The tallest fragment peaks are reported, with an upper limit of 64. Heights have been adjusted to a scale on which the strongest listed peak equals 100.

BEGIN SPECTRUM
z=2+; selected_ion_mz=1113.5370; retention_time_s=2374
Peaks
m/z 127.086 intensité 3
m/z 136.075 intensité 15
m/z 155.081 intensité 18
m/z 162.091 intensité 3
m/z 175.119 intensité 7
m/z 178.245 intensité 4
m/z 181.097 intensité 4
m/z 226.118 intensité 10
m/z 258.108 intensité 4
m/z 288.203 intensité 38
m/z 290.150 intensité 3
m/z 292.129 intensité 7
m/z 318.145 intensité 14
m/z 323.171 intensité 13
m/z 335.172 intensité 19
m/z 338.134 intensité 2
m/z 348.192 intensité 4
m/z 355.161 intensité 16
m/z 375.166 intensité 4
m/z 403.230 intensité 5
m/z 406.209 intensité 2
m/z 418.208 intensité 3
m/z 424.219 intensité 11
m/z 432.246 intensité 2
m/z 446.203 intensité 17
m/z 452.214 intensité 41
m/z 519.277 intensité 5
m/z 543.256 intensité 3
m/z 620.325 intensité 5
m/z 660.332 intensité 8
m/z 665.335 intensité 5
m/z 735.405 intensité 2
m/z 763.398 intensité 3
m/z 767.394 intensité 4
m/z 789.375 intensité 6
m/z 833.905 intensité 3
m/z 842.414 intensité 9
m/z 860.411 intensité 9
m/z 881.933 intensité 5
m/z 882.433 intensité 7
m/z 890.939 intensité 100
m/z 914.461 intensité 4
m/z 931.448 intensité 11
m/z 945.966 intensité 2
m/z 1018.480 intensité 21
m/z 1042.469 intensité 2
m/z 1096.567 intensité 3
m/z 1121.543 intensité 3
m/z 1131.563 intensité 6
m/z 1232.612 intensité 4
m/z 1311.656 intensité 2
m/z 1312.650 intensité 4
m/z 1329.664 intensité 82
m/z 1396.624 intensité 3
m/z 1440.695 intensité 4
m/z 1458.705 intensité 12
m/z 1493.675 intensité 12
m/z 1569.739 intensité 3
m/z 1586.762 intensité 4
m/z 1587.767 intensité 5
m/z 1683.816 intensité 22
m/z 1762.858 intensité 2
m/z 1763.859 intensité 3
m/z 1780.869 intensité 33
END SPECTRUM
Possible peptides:
- (+26)-AGYQPPQEPTLSAAEQEDLR | 85%
Modifications: an acetaldehyde adduct on the N-terminus; Error: -0.3 ppm; Bond coverage: 17 of 19; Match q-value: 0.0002; Precursor neutral mass: 2225.059 Da; Order taken from the database: A1-G2, Q16-E17
Peaks accounted for: 175.119 = y_1+, 288.203 = y_2+, 403.230 = y_3+, 660.332 = y_5+, 789.375 = y_6+, 860.411 = y_7+, 931.448 = y_8+, 1018.480 = y_9+, 1131.563 = y_10+, 1232.612 = y_11+, 1329.664 = y_12+, 665.335 = y_12++, 1458.705 = y_13+, 1586.762 = y_14+, 1683.816 = y_15+, 842.414 = y_15++, 1780.869 = y_16+, 890.939 = y_16++, 155.081 = b_2+, 318.145 = b_3+, 446.203 = b_4+, 543.256 = b_5+, 1311.656 = y_12-H2O+, 1440.695 = y_13-H2O+, 1569.739 = y_14-NH3+, 833.905 = y_15-NH3++, 1762.858 = y_16-H2O+, 1763.859 = y_16-NH3+, 881.933 = y_16-H2O++, 882.433 = y_16-NH3++, 945.966 = y_17-H2O++, 127.086 = a_2+, 290.150 = a_3+, 418.208 = a_4+, 226.118 = internal QP, 258.108 = internal QE, 292.129 = internal YQ, 323.171 = internal QPP, 355.161 = internal PQE, 452.214 = internal PPQE, 136.075 = Y immonium, 1312.650 = y_12-H2O+ 13C, 1587.767 = y_14+ 13C

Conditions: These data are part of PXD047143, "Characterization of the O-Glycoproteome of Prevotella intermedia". The biological source of the sample is Prevotella intermedia ATCC 25611 = DSM 20706. Sample details: strain: ATCC 25611. Protease used: trypsin. Data were collected on Orbitrap Fusion Lumos.